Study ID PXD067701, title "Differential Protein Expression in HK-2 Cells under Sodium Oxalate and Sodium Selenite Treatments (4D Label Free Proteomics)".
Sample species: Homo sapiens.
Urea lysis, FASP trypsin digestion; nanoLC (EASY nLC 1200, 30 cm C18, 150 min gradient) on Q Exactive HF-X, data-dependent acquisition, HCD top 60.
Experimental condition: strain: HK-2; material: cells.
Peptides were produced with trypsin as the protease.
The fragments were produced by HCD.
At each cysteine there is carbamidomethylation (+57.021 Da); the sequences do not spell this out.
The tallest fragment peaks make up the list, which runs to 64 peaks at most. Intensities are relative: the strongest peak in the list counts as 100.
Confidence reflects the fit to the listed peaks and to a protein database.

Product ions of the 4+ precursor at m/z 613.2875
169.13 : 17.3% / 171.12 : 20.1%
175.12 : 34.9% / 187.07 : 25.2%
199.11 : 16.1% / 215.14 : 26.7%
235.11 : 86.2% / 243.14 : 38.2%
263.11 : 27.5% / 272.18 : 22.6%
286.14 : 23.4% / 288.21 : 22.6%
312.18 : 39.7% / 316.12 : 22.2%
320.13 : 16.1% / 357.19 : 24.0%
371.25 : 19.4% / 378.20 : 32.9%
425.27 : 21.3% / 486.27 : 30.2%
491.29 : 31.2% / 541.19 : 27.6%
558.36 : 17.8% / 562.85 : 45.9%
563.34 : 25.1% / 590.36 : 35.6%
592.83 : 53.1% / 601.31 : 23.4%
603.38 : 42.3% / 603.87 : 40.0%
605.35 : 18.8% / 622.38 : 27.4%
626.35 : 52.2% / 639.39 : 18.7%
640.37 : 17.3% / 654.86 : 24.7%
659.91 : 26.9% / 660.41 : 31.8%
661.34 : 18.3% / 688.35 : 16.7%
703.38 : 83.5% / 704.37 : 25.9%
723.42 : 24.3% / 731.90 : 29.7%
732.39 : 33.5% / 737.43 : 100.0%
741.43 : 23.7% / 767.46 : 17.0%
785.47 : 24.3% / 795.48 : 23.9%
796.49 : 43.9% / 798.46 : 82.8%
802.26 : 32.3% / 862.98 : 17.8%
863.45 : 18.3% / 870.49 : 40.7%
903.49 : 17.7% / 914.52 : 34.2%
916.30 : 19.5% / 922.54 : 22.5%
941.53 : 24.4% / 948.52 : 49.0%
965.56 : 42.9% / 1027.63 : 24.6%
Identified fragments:
  175.12 y1
  312.18 y2
  425.27 y3
  767.46 y6
  626.35 y11++
  654.86 y12++
  703.38 y13++
  731.90 y14++
  541.19 b5
  622.38 y5-NH3
Possible peptides:
1. HGCDATCWGPGPGGCLQTLLHR - 0.90
PTMs: only the fixed ones
Molecular formula: C102H156N34O31S3
Cleavages seen: 9 of 21
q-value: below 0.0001
Protein's organism: Homo sapiens
Measured neutral mass: 2449.121 Da